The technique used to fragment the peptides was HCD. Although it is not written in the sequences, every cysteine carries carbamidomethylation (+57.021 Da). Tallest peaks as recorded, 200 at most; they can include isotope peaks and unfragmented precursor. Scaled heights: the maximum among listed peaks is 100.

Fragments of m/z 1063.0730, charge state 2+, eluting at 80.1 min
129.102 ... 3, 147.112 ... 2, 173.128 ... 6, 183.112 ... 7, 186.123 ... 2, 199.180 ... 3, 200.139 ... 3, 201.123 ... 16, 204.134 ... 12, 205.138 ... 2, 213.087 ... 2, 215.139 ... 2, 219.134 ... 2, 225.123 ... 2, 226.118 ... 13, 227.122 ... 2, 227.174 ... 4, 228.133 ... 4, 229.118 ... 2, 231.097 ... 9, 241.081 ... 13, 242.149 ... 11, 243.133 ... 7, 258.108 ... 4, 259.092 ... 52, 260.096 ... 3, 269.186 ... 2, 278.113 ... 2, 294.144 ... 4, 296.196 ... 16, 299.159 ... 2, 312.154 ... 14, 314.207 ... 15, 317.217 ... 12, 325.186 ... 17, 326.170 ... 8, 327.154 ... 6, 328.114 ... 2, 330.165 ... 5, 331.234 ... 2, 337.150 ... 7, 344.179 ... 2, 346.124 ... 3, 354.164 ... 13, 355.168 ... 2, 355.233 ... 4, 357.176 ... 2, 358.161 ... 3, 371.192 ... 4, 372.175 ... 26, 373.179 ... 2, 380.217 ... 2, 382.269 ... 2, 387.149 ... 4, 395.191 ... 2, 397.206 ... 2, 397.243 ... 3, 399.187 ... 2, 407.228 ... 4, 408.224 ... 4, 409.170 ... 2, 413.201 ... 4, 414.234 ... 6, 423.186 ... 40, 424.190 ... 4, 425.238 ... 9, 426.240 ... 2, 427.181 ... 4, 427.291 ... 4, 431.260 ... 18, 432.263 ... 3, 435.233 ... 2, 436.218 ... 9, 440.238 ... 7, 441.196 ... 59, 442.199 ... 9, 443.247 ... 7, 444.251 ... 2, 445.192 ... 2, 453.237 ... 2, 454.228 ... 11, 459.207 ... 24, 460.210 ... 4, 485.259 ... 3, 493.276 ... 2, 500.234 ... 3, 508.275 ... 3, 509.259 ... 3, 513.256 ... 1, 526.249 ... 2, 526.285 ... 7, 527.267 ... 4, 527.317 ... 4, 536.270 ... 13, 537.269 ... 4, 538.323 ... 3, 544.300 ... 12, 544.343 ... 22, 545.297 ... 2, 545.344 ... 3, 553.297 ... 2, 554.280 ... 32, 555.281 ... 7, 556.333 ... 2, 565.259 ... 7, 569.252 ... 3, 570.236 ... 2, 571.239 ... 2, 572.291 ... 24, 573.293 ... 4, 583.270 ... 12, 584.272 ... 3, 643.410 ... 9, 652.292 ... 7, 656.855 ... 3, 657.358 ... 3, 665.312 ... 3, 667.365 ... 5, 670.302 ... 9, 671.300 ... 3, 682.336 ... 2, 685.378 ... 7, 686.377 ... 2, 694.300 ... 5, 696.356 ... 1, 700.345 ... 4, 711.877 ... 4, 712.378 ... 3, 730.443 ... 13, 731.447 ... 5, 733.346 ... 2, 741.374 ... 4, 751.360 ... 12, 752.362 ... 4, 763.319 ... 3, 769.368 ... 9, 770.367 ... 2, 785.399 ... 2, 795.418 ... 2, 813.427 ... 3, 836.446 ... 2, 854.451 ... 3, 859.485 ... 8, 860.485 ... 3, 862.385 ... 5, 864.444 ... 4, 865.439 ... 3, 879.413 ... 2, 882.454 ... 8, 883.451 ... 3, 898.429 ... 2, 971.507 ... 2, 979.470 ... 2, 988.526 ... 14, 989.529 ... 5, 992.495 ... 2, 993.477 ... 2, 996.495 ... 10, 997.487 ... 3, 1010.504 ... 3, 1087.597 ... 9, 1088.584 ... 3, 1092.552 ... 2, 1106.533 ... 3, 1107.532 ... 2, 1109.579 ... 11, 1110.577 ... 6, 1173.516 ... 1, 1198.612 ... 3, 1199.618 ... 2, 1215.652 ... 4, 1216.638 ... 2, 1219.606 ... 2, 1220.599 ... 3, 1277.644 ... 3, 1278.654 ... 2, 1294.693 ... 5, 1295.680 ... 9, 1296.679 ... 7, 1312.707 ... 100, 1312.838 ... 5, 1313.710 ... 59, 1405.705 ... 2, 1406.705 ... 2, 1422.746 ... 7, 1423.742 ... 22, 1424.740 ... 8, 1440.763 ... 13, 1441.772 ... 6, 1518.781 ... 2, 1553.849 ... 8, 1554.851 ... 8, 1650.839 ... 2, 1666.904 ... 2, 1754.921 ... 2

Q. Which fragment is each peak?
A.
ion	m/z
y1	147.112
y2	204.134
y3	317.217
y4	431.260
y5	544.343
y6	643.410
y7	730.443
y8	859.485
y9	988.526
y10	1087.597
y10^2	544.300
y11	1215.652
y12	1312.707
y12^2	656.855
y13	1440.763
y14	1553.849
b2	259.092
b3	372.175
b4	459.207
b5	572.291
b6	685.378
b7	813.427
y1-H2O	129.102
y2-H2O	186.123
y4-NH3	414.234
y5-NH3	527.317
y9-NH3	971.507
y12-H2O	1294.693
y12-NH3	1295.680
y13-H2O	1422.746
y13-NH3	1423.742
y13-H2O^2	711.877
b2-H2O	241.081
b3-H2O	354.164
b4-H2O	441.196
b5-H2O	554.280
b6-H2O	667.365
b7-H2O	795.418
a2	231.097
a3	344.179
internal IS-CO	173.128
internal IS-H2O	183.112
internal LL-CO	199.180
internal QV-CO	200.139
internal IS	201.123
internal EI-CO	215.139
internal EI-H2O	225.123
internal QP	226.118
internal LL	227.174
internal QV	228.133
internal VE	229.118
internal LQ	242.149
internal EI	243.133
internal ISL-H2O	296.196
internal EIS-H2O	312.154
internal ISL	314.207
internal PQV	325.186
internal EES-H2O	328.114
internal EIS	330.165
internal EES	346.124
internal LLQ	355.233
internal QVE	357.176
internal VEE	358.161
internal ISLL	427.291
internal EISL	443.247
internal VEES	445.192
internal PQVE	454.228
internal PQVEE	583.270
internal PQVEES	670.302
y2 isotope	205.138
internal QP isotope	227.122
b2 isotope	260.096
b3-H2O isotope	355.168
b3 isotope	373.179
y4 isotope	432.263
b4-H2O isotope	442.199
internal EISL isotope	444.251
b4 isotope	460.210
y5 isotope	545.344
b5-H2O isotope	555.281
b5 isotope	573.293
internal PQVEE isotope	584.272
y12^2 isotope	657.358
internal PQVEES isotope	671.300
b6 isotope	686.377
y13-H2O^2 isotope	712.378
y7 isotope	731.447
y8 isotope	860.485
y9 isotope	989.529
y12-NH3 isotope	1296.679
y12 isotope	1313.710
y13-NH3 isotope	1424.740
y13 isotope	1441.772
y14 isotope	1554.851

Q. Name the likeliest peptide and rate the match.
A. EEISLLQPQVEESVLNLGK
How sure: very high, 99%